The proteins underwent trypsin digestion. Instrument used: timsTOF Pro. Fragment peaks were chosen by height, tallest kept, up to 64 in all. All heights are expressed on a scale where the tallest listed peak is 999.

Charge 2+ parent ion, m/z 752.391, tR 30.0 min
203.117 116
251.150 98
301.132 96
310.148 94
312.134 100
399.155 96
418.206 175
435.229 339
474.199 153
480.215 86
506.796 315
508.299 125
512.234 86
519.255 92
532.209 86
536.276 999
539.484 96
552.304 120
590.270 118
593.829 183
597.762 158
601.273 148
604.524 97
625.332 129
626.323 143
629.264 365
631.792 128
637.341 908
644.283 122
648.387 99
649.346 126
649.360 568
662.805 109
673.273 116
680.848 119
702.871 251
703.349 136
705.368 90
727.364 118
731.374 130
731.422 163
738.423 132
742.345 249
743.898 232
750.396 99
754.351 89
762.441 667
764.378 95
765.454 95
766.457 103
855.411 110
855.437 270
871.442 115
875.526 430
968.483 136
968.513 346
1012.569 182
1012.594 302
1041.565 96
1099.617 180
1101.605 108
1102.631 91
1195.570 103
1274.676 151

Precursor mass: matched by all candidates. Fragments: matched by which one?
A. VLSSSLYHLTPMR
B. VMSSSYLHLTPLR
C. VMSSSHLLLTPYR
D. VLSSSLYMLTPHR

Answer: C
b and y ion matches: 3 for A, 6 for B, 15 for C and 2 for D.

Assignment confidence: almost certain
What each peak is: a2+ 203.12, int(HL) 251.15, int(SSSH) 399.16, y3-NH3+ 418.21, y3+ 435.23, b5-H2O+ 474.20, y8++ 506.80, y4-NH3+ 519.26, y4+ 536.28, y10++ 593.83, a6+ 601.27, b6+ 629.26, y11++ 637.34, y5+ 649.36, y12++ 702.87, b7+ 742.35, y6+ 762.44, b8+ 855.44, y7+ 875.53, b9+ 968.51, y8+ 1012.59, y9+ 1099.62